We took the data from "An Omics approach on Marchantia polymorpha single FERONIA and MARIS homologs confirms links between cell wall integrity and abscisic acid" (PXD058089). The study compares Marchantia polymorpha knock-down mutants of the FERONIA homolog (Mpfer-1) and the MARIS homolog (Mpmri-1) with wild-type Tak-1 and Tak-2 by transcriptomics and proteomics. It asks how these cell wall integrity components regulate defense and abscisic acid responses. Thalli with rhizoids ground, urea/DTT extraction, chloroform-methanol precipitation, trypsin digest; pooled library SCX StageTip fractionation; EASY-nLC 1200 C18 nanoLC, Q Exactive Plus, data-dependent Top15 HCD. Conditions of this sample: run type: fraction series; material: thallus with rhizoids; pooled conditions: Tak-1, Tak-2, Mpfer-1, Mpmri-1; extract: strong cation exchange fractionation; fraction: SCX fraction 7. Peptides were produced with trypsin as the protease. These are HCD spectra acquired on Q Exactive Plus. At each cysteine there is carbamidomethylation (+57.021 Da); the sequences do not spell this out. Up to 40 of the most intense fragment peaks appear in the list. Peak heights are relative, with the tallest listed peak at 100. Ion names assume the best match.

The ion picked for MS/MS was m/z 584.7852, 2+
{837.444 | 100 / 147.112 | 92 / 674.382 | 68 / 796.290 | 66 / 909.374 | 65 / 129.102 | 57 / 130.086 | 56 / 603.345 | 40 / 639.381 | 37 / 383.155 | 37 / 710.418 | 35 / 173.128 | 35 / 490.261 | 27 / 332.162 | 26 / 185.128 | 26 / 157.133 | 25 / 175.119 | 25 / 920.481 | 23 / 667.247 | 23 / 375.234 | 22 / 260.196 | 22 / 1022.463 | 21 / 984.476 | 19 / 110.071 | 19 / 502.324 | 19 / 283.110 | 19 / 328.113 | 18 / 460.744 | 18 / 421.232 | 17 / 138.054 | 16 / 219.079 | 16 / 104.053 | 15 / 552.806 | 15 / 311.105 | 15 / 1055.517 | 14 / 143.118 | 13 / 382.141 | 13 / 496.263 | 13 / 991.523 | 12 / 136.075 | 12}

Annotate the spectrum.
- y1, 147.112
- y2, 260.196
- y4, 502.324
- y5, 639.381
- y6, 710.418
- y7++, 421.232
- b3, 328.113
- b6, 667.247
- b7, 796.290
- b8, 909.374
- b9, 1022.463
- y1-H2O, 129.102
- y1-NH3, 130.086
- immonium M, 104.053
- immonium H, 110.071

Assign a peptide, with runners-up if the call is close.
[-17.0265]-QTDMAHELIK
ID confidence: confident, 99%
Next best: none

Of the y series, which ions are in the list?
y1, y2, y4, y5, y6 and y7.

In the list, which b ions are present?
b3, b6, b7, b8 and b9.

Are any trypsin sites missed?
No missed cleavages.

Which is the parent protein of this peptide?
K Homology domain-containing protein (AXG93_1440s1180, A0A176W3H9), residues 329 to 338 (not unique: other genes encoding it, 1).